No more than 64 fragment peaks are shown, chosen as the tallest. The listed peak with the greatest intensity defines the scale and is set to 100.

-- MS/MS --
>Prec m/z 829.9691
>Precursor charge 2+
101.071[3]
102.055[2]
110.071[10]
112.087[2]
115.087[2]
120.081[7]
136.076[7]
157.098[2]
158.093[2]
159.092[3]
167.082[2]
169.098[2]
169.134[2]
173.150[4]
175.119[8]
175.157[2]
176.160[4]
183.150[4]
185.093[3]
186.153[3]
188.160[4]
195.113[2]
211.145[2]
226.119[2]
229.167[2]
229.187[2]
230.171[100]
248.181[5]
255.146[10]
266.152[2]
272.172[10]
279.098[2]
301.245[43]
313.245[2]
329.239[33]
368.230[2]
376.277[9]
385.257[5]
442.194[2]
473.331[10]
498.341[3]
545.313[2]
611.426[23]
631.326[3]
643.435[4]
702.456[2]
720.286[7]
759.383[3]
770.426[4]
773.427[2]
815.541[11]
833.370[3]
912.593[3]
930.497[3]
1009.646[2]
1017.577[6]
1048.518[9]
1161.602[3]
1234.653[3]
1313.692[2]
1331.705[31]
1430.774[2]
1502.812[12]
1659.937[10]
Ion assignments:
y1: 175.119
y2: 272.172
y3: 385.257
y4: 498.341
y5: 611.426
y9: 1017.577
b1: 329.239
b6: 770.426
b8: 1048.518
b9: 1161.602
y1-NH3: 158.093
y2-NH3: 255.146
y3-NH3: 368.230
a1: 301.245
int PSEGA: 442.194
imm. E: 102.055
imm. R-NH3: 112.087
imm. Y: 136.076
intact tag: 230.171
Call: [TMT6plex]-VPSEGAYDIILPR
Chance of being right: 99%
PTMs: a TMT 6/10/11-plex tag on the N-terminus; Chemical formula: C73[13C]4H124N17[15N]O22; Monoisotopic mass: 1657.9242 Da; Precursor mass error: -0.3 ppm; Intensity explained: 57%; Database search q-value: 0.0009; From protein: G-protein coupled receptor family C group 5 member C (GPRC5C, Q9NQ84); Species: Homo sapiens; Observed mass: 1657.924 Da; Residues whose order the peaks leave open: P2-E4, G5-A6, Y7-D8

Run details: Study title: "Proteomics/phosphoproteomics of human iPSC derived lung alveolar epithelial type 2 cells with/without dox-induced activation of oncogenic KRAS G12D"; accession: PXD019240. Species sampled: Homo sapiens. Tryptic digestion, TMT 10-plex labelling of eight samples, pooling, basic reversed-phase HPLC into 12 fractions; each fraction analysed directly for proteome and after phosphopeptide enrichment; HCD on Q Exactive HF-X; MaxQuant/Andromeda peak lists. Sample conditions: strain: iPSC line with NKX2-1 GFP and SFTPC tdTomato reporters; material: iPSC-derived alveolar epithelial type 2 cells; genotype: doxycycline-inducible KRAS G12D in AAVS1; extract: whole proteome; tmt mix: doxycycline vs vehicle. Digestion of the proteins employed trypsin. The data come from Q Exactive HF-X. Fragment peaks have been charge-reduced to 1+ wherever their charge could be determined.